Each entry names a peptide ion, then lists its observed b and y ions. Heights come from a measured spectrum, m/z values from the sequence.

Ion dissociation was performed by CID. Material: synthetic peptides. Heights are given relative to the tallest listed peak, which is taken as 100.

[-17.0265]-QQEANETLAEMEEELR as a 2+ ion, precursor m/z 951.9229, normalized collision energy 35
288.203 [5] (y2)
369.140 [4] (b3)
417.246 [10] (y3)
440.178 [9] (b4)
503.729 [2] (y8²⁺)
546.288 [22] (y4)
554.221 [6] (b5)
610.795 [2] (y10²⁺)
675.331 [34] (y5)
683.263 [48] (b6)
732.338 [14] (y12²⁺)
767.856 [15] (y13²⁺)
784.311 [21] (b7)
806.371 [64] (y6)
832.378 [11] (y14²⁺)
896.407 [3] (y15²⁺)
897.395 [21] (b8)
935.414 [56] (y7)
968.432 [33] (b9)
1006.451 [100] (y8)
1097.475 [33] (b10)
1119.535 [27] (y9)
1220.583 [34] (y10)
1228.515 [15] (b11)
1349.625 [11] (y11)
1357.558 [11] (b12)
1463.668 [12] (y12)
1486.600 [5] (b13)
1534.705 [1] (y13)
1615.643 [9] (b14)
1728.727 [15] (b15)

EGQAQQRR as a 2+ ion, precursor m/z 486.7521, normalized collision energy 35
175.119 [7] (y1)
315.130 [3] (b3)
329.691 [5] (y5²⁺)
386.167 [1] (b4)
393.720 [1] (y6²⁺)
422.231 [100] (y7²⁺)
459.279 [4] (y3)
587.337 [2] (y4)
642.284 [4] (b6)
658.374 [1] (y5)
798.385 [9] (b7)

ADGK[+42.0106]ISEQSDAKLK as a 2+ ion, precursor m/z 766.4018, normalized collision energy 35
244.093 [1] (b3)
260.197 [5] (y2)
372.182 [2] (b7²⁺)
388.292 [4] (y3)
414.198 [14] (b4)
459.329 [13] (y4)
503.264 [2] (y9²⁺)
527.282 [12] (b5)
574.356 [4] (y5)
614.314 [2] (b6)
636.807 [1] (b12²⁺)
644.859 [7] (y11²⁺)
661.388 [15] (y6)
673.370 [100] (y12²⁺)
693.349 [1] (b13²⁺)
730.883 [8] (y13²⁺)
743.357 [4] (b7)
789.446 [11] (y7)
871.416 [3] (b8)
918.489 [15] (y8)
958.448 [2] (b9)
1005.521 [88] (y9)
1073.475 [8] (b10)
1118.605 [39] (y10)
1144.512 [5] (b11)
1272.607 [4] (b12)
1385.691 [11] (b13)

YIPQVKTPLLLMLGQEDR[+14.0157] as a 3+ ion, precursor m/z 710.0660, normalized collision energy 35
277.155 [2] (b2)
304.162 [3] (y2)
431.708 [3] (y7²⁺)
433.204 [4] (y3)
488.250 [2] (y8²⁺)
502.266 [2] (b4)
520.811 [2] (b9²⁺)
544.792 [2] (y9²⁺)
561.263 [20] (y4)
577.353 [5] (b10²⁺)
601.334 [11] (b5)
618.284 [100] (y5)
633.895 [19] (b11²⁺)
699.415 [21] (b12²⁺)
700.384 [15] (y12²⁺)
729.429 [5] (b6)
731.368 [16] (y6)
755.957 [44] (b13²⁺)
764.432 [3] (y13²⁺)
784.468 [16] (b14²⁺)
813.966 [17] (y14²⁺)
830.477 [2] (b7)
848.497 [8] (b15²⁺)
862.409 [9] (y7)
877.995 [2] (y15²⁺)
913.018 [9] (b16²⁺)
926.522 [28] (y16²⁺)
927.530 [2] (b8)
970.532 [4] (b17²⁺)
975.493 [3] (y8)
983.064 [1] (y17²⁺)
1153.698 [2] (b10)
1266.782 [1] (b11)

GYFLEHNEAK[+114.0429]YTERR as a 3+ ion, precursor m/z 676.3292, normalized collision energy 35
221.092 [4] (b2)
331.220 [6] (y2)
362.690 [1] (y5²⁺)
368.160 [11] (b3)
374.177 [2] (b6²⁺)
431.198 [1] (b7²⁺)
460.263 [1] (y3)
481.245 [3] (b4)
483.759 [2] (y6²⁺)
519.278 [11] (y7²⁺)
531.238 [2] (b9²⁺)
561.310 [2] (y4)
583.799 [5] (y8²⁺)
610.287 [4] (b5)
640.821 [20] (y9²⁺)
652.307 [5] (b10²⁺)
709.350 [89] (y10²⁺)
724.374 [1] (y5)
733.839 [2] (b11²⁺)
747.346 [4] (b6)
773.871 [100] (y11²⁺)
784.362 [2] (b12²⁺)
830.414 [56] (y12²⁺)
848.884 [3] (b13²⁺)
861.389 [2] (b7)
903.948 [75] (y13²⁺)
926.934 [3] (b14²⁺)
966.512 [1] (y6)
990.432 [3] (b8)
1037.549 [1] (y7)
1696.760 [2] (b13)

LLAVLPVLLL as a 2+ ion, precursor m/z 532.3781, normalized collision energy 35
227.175 [7] (b2)
245.186 [26] (y2)
298.213 [2] (b3)
358.270 [14] (y3)
397.281 [40] (b4)
457.338 [62] (y4)
510.365 [100] (b5)
554.391 [33] (y5)
607.418 [10] (b6)
667.475 [31] (y6)
706.486 [12] (b7)
819.570 [31] (b8)
837.581 [7] (y8)
932.654 [14] (b9)
950.665 [5] (y9)

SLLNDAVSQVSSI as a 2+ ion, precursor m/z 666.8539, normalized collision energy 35
306.166 [6] (y3)
405.234 [6] (y4)
533.293 [6] (y5)
543.277 [29] (b5)
614.314 [10] (b6)
620.325 [100] (y6)
713.383 [64] (b7)
719.393 [10] (y7)
790.430 [3] (y8)
800.415 [3] (b8)
905.457 [3] (y9)
928.473 [6] (b9)
1019.500 [13] (y10)
1027.542 [19] (b10)
1114.574 [6] (b11)
1132.584 [10] (y11)
1201.606 [16] (b12)

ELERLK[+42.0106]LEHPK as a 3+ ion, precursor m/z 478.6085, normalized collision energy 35
147.113 [1] (y1)
191.116 [3] (y3²⁺)
243.134 [5] (b2)
244.166 [32] (y2)
255.637 [4] (y4²⁺)
312.179 [12] (y5²⁺)
381.224 [11] (y3)
397.232 [54] (y6²⁺)
406.237 [6] (b6²⁺)
453.774 [17] (y7²⁺)
462.779 [3] (b7²⁺)
510.267 [43] (y4)
527.301 [1] (b8²⁺)
531.825 [43] (y8²⁺)
596.346 [40] (y9²⁺)
623.351 [100] (y5)
641.362 [15] (b5)
644.356 [8] (b10²⁺)
652.888 [2] (y10²⁺)
793.457 [32] (y6)
906.541 [4] (y7)

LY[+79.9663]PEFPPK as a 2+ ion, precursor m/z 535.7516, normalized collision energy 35
244.166 [2] (y2)
341.218 [13] (y3)
357.121 [62] (b2)
357.695 [6] (y6²⁺)
479.210 [4] (y7²⁺)
488.287 [12] (y4)
583.216 [6] (b4)
714.382 [100] (y6)
730.285 [10] (b5)
827.338 [2] (b6)
957.412 [2] (y7)

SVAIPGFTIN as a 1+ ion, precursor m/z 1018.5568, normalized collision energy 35
648.335 [100] (y6)
672.372 [5] (b7)
761.419 [9] (y7)
773.419 [7] (b8)
832.456 [3] (y8)
886.503 [10] (b9)

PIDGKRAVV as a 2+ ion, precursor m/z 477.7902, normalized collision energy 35
211.144 [19] (b2)
315.208 [10] (y6²⁺)
326.171 [27] (b3)
369.716 [3] (b7²⁺)
372.722 [18] (y7²⁺)
383.193 [4] (b4)
419.251 [60] (b8²⁺)
429.264 [28] (y8²⁺)
444.293 [9] (y4)
511.287 [3] (b5)
572.388 [4] (y5)
629.409 [42] (y6)
667.389 [2] (b6)
738.426 [2] (b7)
744.436 [100] (y7)
837.494 [2] (b8)
857.520 [10] (y8)

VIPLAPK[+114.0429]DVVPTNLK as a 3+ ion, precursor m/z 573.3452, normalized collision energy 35
213.160 [5] (b2)
286.674 [2] (y5²⁺)
494.334 [2] (b5)
612.851 [2] (y10²⁺)
648.370 [1] (y11²⁺)
671.409 [2] (y6)
753.438 [100] (y13²⁺)

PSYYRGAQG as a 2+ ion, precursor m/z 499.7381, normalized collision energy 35
185.092 [22] (b2)
204.098 [4] (y2)
326.164 [3] (y6²⁺)
332.156 [2] (y4)
334.164 [1] (b5²⁺)
348.155 [8] (b3)
362.674 [2] (b6²⁺)
398.193 [11] (b7²⁺)
407.696 [4] (y7²⁺)
451.212 [27] (y8²⁺)
462.222 [100] (b8²⁺)
488.258 [11] (y5)
511.219 [2] (b4)
651.321 [37] (y6)
667.320 [18] (b5)
724.341 [4] (b6)
795.378 [24] (b7)
814.384 [79] (y7)
901.416 [46] (y8)